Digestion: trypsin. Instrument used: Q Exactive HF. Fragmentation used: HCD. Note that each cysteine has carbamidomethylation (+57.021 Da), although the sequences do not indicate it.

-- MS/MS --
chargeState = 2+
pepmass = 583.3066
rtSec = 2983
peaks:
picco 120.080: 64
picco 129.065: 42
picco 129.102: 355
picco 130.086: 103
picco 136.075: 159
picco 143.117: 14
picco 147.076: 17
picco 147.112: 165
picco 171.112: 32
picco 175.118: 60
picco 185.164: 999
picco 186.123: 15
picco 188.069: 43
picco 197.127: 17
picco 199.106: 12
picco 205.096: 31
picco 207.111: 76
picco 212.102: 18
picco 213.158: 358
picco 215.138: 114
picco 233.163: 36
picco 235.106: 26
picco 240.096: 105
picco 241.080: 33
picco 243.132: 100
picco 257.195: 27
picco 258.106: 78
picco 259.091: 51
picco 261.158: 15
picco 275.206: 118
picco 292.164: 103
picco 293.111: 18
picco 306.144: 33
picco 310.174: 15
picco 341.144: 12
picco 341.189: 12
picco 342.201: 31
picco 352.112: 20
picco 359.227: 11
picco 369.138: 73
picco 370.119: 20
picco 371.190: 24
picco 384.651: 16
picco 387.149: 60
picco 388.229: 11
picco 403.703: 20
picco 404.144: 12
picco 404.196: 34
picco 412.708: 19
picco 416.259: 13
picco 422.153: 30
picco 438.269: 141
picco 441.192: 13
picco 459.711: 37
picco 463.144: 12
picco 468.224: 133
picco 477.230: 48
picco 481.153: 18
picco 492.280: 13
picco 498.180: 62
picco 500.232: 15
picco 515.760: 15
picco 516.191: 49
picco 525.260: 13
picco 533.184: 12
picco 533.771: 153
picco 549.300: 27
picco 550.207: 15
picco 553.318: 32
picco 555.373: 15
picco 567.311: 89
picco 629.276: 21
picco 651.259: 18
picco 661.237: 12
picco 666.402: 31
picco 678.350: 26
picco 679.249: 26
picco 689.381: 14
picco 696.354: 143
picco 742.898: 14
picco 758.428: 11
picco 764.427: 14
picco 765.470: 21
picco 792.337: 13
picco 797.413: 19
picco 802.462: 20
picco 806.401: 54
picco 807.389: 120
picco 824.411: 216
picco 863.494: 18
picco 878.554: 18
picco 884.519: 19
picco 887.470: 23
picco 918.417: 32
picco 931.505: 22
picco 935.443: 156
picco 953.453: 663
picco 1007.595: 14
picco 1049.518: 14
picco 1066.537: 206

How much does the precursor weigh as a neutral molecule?
Multiplying (m/z − 1.00728) by 2 gives a neutral mass of 1164.599 Da.

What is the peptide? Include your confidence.
VLEQEEYKK (0.99)

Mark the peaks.
mz,ion
147.112,y1
275.206,y2
438.269,y3
567.311,y4
696.354,y5
824.411,y6
412.708,y6(2+)
953.453,y7
477.230,y7(2+)
1066.537,y8
533.771,y8(2+)
213.158,b2
342.201,b3
129.102,y1-18
130.086,y1-17
257.195,y2-18
549.300,y4-18
806.401,y6-18
807.389,y6-17
403.703,y6-18(2+)
404.196,y6-17(2+)
935.443,y7-18
468.224,y7-18(2+)
1049.518,y8-17
525.260,y8-17(2+)
185.164,a2
215.138,LE-28 internal
240.096,EQ-18 internal
241.080,EE-18 internal
243.132,LE internal
258.106,EQ internal
259.091,EE internal
292.164,YK internal
293.111,EY internal
369.138,EQE-18 internal
371.190,LEQ internal
387.149,EQE internal
404.144,EEY-18 internal
422.153,EEY internal
500.232,LEQE internal
516.191,EQEE internal
136.075,imm Y

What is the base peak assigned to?
For m/z 185.164, the assignment is a2: the first 2 residues (VL), charge 1+, minus CO.

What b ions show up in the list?
b2 and b3.

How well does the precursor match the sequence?
Theory gives m/z 583.3086; the error is then -3.4 ppm.

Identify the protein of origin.
Myosin-2 (Myh2, G3UW82), residues 498 to 506 (shared; other genes: 7).